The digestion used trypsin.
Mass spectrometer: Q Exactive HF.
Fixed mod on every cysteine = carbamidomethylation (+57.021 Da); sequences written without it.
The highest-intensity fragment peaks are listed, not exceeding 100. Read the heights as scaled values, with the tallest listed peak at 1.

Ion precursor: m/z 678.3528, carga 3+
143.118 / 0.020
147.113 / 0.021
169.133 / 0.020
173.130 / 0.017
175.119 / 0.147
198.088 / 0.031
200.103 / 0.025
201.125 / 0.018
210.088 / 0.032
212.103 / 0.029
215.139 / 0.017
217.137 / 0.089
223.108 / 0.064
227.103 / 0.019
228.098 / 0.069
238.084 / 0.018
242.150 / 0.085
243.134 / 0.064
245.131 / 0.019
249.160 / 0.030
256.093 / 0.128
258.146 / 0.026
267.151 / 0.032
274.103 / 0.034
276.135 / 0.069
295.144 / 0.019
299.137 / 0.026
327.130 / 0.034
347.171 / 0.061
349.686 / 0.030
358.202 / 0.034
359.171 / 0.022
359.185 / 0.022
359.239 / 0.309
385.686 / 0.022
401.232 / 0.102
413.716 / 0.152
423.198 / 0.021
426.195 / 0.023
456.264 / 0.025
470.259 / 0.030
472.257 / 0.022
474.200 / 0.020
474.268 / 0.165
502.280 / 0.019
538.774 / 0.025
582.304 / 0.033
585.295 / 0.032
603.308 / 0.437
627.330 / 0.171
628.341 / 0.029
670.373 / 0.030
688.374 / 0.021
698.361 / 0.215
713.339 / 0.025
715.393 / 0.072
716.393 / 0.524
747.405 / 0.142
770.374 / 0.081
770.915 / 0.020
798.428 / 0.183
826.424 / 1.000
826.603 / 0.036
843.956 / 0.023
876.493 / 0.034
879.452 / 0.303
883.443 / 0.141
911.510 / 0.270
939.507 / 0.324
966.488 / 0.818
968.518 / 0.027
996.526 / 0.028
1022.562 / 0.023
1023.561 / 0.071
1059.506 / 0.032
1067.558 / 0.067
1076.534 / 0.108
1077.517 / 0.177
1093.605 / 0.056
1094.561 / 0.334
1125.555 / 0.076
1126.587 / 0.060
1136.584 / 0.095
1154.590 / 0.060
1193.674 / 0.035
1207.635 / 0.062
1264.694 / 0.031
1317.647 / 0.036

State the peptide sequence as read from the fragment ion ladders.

The precursor's neutral mass is 2032.037 Da, given m/z 678.3528 and charge 3+.

y series read C-terminus first; origin at water plus a proton (19.018):
y1 175.119: +156.101 = R
y3 359.239: +184.120 = possibly A + L/I
y4 474.268: +115.029 = D
y5 603.308: +129.040 = E
y6 716.393: +113.085 = L/I
y7 879.452: +163.059 = Y
y8 966.488: +87.036 = S
y9 1094.561: +128.073 = Q
y10 1207.635: +113.074 = L/I
Spacing between the final y ion and MH+: 825.41 = an open gap

Reading the b ions from the N-terminus, with a proton (1.007) as the start:
b2 245.131: +244.124 = possibly F + P, or L/I + M
b3 401.232: +156.101 = R
b5 627.330: +226.098 = possibly E + P
b6 698.361: +71.031 = A
b7 826.424: +128.063 = Q
b8 939.507: +113.083 = L/I
b9 1067.558: +128.051 = Q
b10 1154.590: +87.032 = S
b11 1317.647: +163.057 = Y

The steps fix [244.124 Da]R[226.098 Da]AQLQSYLED[184.120 Da]R, where a mass stands for residues that they leave open. L = Leu or Ile.

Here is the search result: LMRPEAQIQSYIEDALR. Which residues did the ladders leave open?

LM weighs 244.125, for the gap of 244.124.
PE weighs 226.095, for the gap of 226.098.
AL weighs 184.121, for the gap of 184.120.
Calculated mass 2032.041 Da; observed 2032.037 Da.

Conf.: almost certain
Explained peaks: 175.12 y1, 200.10 int(AQ), 215.14 int(IE-CO), 217.14 a2, 227.10 int(PE), 242.15 int(QI), 243.13 int(IE), 245.13 b2, 349.69 b6(2+), 359.24 y3, 401.23 b3, 413.72 b7(2+), 426.20 int(PEAQ), 470.26 b8(2+), 474.27 y4, 538.77 y9-H2O(2+), 585.30 y5-H2O, 603.31 y5, 627.33 b5, 670.37 a6, 698.36 b6, 716.39 y6, 798.43 a7, 826.42 b7, 879.45 y7, 911.51 a8, 939.51 b8, 966.49 y8, 1067.56 b9, 1076.53 y9-H2O, 1077.52 y9-NH3, 1094.56 y9, 1136.58 b10-H2O, 1154.59 b10, 1207.64 y10, 1317.65 b11